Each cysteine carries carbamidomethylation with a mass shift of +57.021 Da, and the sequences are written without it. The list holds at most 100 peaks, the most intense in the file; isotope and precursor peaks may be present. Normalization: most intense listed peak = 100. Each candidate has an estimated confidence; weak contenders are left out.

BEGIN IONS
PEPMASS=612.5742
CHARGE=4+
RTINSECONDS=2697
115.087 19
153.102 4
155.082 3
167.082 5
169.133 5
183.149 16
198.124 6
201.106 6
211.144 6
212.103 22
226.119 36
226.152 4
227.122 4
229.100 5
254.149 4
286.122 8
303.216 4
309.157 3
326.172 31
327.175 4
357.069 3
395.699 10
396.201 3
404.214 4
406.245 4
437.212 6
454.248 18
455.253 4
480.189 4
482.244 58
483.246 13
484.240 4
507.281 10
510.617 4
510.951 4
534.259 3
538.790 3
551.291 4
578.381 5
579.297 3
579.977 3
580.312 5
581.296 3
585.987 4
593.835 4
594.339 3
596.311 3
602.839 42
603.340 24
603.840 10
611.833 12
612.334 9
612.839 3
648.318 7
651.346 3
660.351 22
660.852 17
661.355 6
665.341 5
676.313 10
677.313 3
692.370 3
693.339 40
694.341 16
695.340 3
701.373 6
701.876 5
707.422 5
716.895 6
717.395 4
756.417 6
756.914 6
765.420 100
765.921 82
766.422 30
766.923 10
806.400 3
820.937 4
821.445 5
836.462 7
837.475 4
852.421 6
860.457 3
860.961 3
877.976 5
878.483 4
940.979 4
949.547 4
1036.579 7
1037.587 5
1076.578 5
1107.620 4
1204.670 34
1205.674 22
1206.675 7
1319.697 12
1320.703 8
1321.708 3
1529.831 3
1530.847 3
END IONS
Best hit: PMGPVPNPQPIDPASLEEFKRK (99%)
Mods: none
Molecular formula: C110H175N29O32S
Monoisotopic mass: 2446.2679 Da
Cleavages seen: 16 of 21
Protein: Plasmalemma vesicle-associated protein (PLVAP, Q9BX97)
Species: Homo sapiens
Fragment ions:
ion	m/z
internal GP	155.082
internal PI-28	183.149
internal PQ-28	198.124
a2	201.106
internal PI	211.144
internal PN	212.103
internal PQ	226.119
internal PQ+i	227.122
b2	229.100
internal GPV	254.149
b3	286.122
y2	303.216
internal PNP	309.157
internal PID	326.172
internal PID+i	327.175
internal PNPQ	437.212
a5	454.248
a5+i	455.253
b5	482.244
b5+i	483.246
y13(3+)	510.617
y13(3+)+i	510.951
internal EEFK	534.259
y4	578.381
b6	579.297
internal PIDPAS	581.296
y10-18(2+)	593.835
y10-18(2+)+i	594.339
y10(2+)	602.839
y10(2+)+i	603.340
y10(2+)+2i	603.840
y11-18(2+)	651.346
y11(2+)	660.351
y11(2+)+i	660.852
y11(2+)+2i	661.355
a7	665.341
b7-17	676.313
b7-17+i	677.313
b7	693.339
b7+i	694.341
b7+2i	695.340
y5	707.422
y12(2+)	716.895
y12(2+)+i	717.395
y13-18(2+)	756.417
y13-17(2+)	756.914
y13(2+)	765.420
y13(2+)+i	765.921
y13(2+)+2i	766.422
y13(2+)+3i	766.923
y14-17(2+)	820.937
y14-17(2+)+i	821.445
y6	836.462
y15(2+)	877.976
y15(2+)+i	878.483
y7	949.547
y8	1036.579
y8+i	1037.587
y9	1107.620
y10	1204.670
y10+i	1205.674
y10+2i	1206.675
y11	1319.697
y11+i	1320.703
y11+2i	1321.708
y13	1529.831
y13+i	1530.847

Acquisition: Origin (species): Homo sapiens. Digestion of the proteins employed trypsin. Precursors were fragmented using HCD.